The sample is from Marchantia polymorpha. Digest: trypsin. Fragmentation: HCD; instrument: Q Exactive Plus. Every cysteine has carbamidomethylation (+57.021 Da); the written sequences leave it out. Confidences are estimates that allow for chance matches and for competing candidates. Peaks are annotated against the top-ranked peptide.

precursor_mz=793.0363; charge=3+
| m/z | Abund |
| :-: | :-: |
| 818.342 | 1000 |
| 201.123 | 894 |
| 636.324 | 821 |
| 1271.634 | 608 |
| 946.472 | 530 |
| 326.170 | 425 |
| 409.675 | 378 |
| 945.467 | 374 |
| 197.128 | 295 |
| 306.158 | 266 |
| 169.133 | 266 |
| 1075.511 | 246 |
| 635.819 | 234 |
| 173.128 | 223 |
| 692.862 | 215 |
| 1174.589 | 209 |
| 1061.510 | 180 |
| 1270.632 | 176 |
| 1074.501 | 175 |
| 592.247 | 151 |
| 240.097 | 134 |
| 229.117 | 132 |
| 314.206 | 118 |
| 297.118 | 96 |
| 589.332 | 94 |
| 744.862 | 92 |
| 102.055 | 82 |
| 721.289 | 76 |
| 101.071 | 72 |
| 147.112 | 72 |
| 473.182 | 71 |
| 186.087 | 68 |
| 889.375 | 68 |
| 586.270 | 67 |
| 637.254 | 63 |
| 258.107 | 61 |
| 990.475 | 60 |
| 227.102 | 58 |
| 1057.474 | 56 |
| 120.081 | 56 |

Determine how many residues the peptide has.
21 residues long.

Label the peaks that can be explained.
{"306.158": "y2", "592.247": "y5", "721.289": "y6", "818.342": "y7", "409.675": "y7++", "889.375": "y8", "229.117": "b2", "473.182": "b4", "586.270": "b5", "990.475": "b8", "1061.510": "b9", "1174.589": "b10", "744.862": "b13++", "201.123": "a2", "101.071": "immonium Q", "102.055": "immonium E", "120.081": "immonium F"}

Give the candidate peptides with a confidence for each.
DLEDLKEFAIEQGAPEGNDMR
How sure: secure, 99%